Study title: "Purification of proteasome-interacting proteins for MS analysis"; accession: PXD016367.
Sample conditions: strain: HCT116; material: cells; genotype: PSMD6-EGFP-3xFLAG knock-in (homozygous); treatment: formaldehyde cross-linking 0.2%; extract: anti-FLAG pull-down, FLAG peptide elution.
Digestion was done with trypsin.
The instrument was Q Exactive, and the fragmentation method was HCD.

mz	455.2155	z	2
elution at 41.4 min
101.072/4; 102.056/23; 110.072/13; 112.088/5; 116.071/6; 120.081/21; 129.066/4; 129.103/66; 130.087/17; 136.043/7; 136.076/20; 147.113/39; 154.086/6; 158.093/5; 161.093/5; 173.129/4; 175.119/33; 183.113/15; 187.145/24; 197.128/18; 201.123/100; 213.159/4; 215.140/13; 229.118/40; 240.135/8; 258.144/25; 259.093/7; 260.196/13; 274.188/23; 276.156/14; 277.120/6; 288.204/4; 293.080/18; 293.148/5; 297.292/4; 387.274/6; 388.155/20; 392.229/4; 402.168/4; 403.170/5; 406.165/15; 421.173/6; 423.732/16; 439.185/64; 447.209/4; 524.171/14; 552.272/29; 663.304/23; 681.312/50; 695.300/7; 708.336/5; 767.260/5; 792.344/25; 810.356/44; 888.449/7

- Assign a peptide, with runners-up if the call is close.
  #1 VEEIM[Dioxidation]EK (very likely, 90%)

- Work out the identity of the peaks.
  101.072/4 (none); 102.056/23 (imm E); 110.072/13 (none); 112.088/5 (none); 116.071/6 (none); 120.081/21 (none); 129.066/4 (none); 129.103/66 (y1-H2O); 130.087/17 (y1-NH3); 136.043/7 (none); 136.076/20 (none); 147.113/39 (y1); 154.086/6 (none); 158.093/5 (none); 161.093/5 (none); 173.129/4 (none); 175.119/33 (none); 183.113/15 (none); 187.145/24 (none); 197.128/18 (none); 201.123/100 (a2); 213.159/4 (none); 215.140/13 (none); 229.118/40 (b2); 240.135/8 (none); 258.144/25 (y2-H2O); 259.093/7 (int. EE); 260.196/13 (none); 274.188/23 (none); 276.156/14 (y2); 277.120/6 (int. IM[Dioxidation]); 288.204/4 (none); 293.080/18 (int. M[Dioxidation]E); 293.148/5 (none); 297.292/4 (none); 387.274/6 (none); 388.155/20 (int. EIM[Dioxidation]-H2O); 392.229/4 (none); 402.168/4 (none); 403.170/5 (none); 406.165/15 (int. EIM[Dioxidation]); 421.173/6 (y3-H2O); 423.732/16 (none); 439.185/64 (y3); 447.209/4 (none); 524.171/14 (none); 552.272/29 (y4); 663.304/23 (y5-H2O); 681.312/50 (y5); 695.300/7 (none); 708.336/5 (none); 767.260/5 (none); 792.344/25 (y6-H2O); 810.356/44 (y6); 888.449/7 (none)

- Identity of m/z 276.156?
  What appears at m/z 276.156 is y2, namely the last 2 residues (EK), charge 1+.

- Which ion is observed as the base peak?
  Identity of m/z 201.123: a2 - the first 2 residues (VE), charge 1+, minus CO.

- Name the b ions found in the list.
  b2.

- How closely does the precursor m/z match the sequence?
  We calculate m/z 455.2153, so the error is +0.4 ppm.